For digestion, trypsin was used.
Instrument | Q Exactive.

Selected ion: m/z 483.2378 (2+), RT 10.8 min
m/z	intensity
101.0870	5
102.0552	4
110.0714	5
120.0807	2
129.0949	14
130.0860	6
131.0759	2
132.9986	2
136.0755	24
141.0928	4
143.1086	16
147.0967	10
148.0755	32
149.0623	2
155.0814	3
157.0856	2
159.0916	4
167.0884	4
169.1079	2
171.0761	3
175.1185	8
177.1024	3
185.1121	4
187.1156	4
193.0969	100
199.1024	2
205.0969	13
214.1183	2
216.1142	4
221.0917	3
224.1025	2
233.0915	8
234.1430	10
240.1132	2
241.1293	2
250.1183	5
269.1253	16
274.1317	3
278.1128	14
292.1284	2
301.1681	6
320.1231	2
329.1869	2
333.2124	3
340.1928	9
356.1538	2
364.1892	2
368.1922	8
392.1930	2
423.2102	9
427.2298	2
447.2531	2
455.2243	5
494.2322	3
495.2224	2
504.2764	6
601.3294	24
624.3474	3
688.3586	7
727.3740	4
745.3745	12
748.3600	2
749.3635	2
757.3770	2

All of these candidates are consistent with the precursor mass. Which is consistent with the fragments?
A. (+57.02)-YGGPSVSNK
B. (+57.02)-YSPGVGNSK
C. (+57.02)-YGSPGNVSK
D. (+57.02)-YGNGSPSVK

Answer: C
Matching the b and y ions to the spectrum gives 5 for A, 4 for B, 10 for C and 5 for D.

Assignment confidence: highly likely
Annotation: 130.0860 y1-NH3+ | 136.0755 Imm-Y | 155.0814 int. PG | 193.0969 a1+ | 214.1183 int. NV | 221.0917 b1+ | 234.1430 y2+ | 250.1183 a2+ | 269.1253 int. PGN | 278.1128 b2+ | 301.1681 y6++ | 333.2124 y3+ | 356.1538 int. SPGN | 364.1892 y8-H2O++ | 368.1922 int. PGNV | 447.2531 y4+ | 455.2243 int. PGNVS | 504.2764 y5+ | 601.3294 y6+ | 688.3586 y7+ | 727.3740 y8-H2O+ | 745.3745 y8+